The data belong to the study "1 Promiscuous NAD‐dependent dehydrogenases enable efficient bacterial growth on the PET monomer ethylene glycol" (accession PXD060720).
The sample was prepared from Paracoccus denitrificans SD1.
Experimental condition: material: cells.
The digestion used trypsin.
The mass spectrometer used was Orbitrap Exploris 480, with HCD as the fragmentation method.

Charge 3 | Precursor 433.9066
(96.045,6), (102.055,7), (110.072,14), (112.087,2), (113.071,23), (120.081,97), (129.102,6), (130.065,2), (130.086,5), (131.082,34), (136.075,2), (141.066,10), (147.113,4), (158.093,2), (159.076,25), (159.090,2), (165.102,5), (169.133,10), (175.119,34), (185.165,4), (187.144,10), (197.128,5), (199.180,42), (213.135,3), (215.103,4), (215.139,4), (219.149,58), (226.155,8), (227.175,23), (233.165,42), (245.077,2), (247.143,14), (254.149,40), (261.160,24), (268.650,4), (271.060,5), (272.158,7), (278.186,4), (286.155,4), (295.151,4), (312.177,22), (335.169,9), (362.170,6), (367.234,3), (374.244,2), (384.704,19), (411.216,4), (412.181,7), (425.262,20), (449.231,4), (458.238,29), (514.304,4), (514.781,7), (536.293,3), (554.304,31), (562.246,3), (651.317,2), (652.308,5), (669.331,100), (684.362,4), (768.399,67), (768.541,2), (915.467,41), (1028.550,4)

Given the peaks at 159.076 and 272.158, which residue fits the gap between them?
The observed gap, 113.082, agrees with the residue mass of leucine or isoleucine (L/I), 113.084.

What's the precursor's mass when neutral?
The value is 1298.698 Da, the product of (m/z − 1.00728) and 3.

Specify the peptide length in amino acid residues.
11 residues in total.

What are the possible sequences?
GTLLFVDEIHR (confident, 99%)

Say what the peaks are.
175.12 (y1), 312.18 (y2), 425.26 (y3), 213.14 (y3++), 554.30 (y4), 669.33 (y5), 335.17 (y5++), 768.40 (y6), 384.70 (y6++), 915.47 (y7), 458.24 (y7++), 1028.55 (y8), 514.78 (y8++), 159.08 (b2), 272.16 (b3), 158.09 (y1-NH3), 295.15 (y2-NH3), 536.29 (y4-H2O), 268.65 (y4-H2O++), 651.32 (y5-H2O), 652.31 (y5-NH3), 449.23 (y7-H2O++), 141.07 (b2-H2O), 254.15 (b3-H2O), 367.23 (b4-H2O), 514.30 (b5-H2O), 131.08 (a2), 187.14 (internal TL-CO), 197.13 (internal TL-H2O), 199.18 (internal LL-CO), 215.10 (internal VD), 215.14 (internal TL), 219.15 (internal FV-CO), 227.18 (internal LL), 233.17 (internal LF-CO), 245.08 (internal DE), 247.14 (internal FV), 261.16 (internal LF), 362.17 (internal FVD), 374.24 (internal LLF), 102.06 (immonium E), 110.07 (immonium H), 112.09 (immonium R-NH3), 120.08 (immonium F)